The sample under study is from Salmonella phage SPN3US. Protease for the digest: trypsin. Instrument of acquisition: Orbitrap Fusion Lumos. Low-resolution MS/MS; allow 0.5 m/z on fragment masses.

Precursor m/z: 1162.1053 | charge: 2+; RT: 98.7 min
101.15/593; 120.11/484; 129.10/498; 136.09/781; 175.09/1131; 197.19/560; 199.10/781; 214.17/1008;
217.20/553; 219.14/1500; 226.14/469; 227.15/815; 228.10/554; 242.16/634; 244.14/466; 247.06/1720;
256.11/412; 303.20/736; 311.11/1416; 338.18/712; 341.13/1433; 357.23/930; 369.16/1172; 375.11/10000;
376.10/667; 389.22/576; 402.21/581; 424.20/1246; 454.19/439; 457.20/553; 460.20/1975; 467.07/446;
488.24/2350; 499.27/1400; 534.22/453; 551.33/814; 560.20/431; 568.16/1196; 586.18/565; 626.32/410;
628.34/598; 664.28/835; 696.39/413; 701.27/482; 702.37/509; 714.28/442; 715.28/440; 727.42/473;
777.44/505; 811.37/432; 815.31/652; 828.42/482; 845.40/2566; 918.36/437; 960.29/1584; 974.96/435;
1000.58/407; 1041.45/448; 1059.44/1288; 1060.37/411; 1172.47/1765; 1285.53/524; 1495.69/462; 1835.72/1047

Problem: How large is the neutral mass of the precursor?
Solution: From (m/z − 1.00728) × 2 we get 2322.196 Da.

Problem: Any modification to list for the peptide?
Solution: Yes. To be listed: oxidation on M1.

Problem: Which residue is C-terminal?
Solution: R, that is, arginine.

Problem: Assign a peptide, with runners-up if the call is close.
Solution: M[Oxidation]VQIPENPLILVDGSSYLYR
Assignment confidence: very strong
Could also be: none

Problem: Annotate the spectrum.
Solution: 375.11 = b3; 845.40 = y7; 488.24 = b4; 460.20 = a4; 1172.47 = y10; 247.06 = b2; 960.29 = y8; 219.14 = a2; 1059.44 = y9; 568.16 = b5-NH3; 175.09 = y1; 1835.72 = y16; 357.23 = b3-H2O; 136.09 = Imm-Y; 338.18 = y2; 376.10 = b3 isotope; 1285.53 = y11; 120.11 = a1; 701.27 = y5; 1495.69 = y13; 1041.45 = y9-H2O; 714.28 = b6; 918.36 = y16++; 974.96 = y17++; 811.37 = b7-NH3; 696.39 = b6-H2O; 1060.37 = y9 isotope

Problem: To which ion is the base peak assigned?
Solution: Peak m/z 375.11 -> b3: the first 3 residues (MVQ), charge 1+.

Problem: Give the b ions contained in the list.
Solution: b2, b3, b4 and b6.

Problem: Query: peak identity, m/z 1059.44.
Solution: The ion y9 gives the peak at m/z 1059.44; it corresponds to the last 9 residues (VDGSSYLYR), charge 1+.

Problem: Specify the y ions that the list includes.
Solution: y1, y2, y5, y7, y8, y9, y10, y11, y13, y16 and y17.